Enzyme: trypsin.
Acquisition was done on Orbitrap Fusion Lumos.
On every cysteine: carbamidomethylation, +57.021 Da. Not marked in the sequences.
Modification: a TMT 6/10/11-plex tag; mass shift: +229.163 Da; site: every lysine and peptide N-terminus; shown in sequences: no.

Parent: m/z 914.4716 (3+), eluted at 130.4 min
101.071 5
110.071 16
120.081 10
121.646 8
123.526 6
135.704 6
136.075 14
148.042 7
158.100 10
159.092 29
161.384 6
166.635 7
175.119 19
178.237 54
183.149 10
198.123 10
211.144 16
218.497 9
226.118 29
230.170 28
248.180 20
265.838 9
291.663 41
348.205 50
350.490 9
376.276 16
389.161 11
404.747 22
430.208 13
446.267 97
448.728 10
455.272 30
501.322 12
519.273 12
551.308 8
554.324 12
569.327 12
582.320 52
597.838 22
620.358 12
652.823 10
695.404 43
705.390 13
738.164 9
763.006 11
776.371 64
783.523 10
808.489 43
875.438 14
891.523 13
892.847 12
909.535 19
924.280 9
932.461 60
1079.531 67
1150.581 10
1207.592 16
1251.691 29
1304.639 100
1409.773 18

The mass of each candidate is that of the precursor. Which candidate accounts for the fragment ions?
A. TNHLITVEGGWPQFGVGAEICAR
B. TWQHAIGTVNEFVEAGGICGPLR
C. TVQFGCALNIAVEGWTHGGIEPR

Answer: A, TNHLITVEGGWPQFGVGAEICAR. Count of matched b and y ions: 20 for A, 2 for B and 1 for C.

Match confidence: firm
Ions assigned: 101.071: imm Q, 110.071: imm H, 120.081: imm F, 159.092: imm W, 175.119: y1, 198.123: internal-PQ-CO, 226.118: internal-PQ, 230.170: intact tag, 291.663: b3^2, 348.205: b4^2, 389.161: y3-NH3, 404.747: b5^2, 430.208: internal-PQFG, 446.267: b6-H2O^2, 455.272: b6^2, 519.273: y4, 554.324: a3, 569.327: b8^2, 582.320: b3, 597.838: b9^2, 652.823: y12^2, 695.404: b4, 776.371: y7, 808.489: b5, 875.438: y8, 891.523: b6-H2O, 909.535: b6, 932.461: y9, 1079.531: y10, 1207.592: y11, 1251.691: b10, 1304.639: y12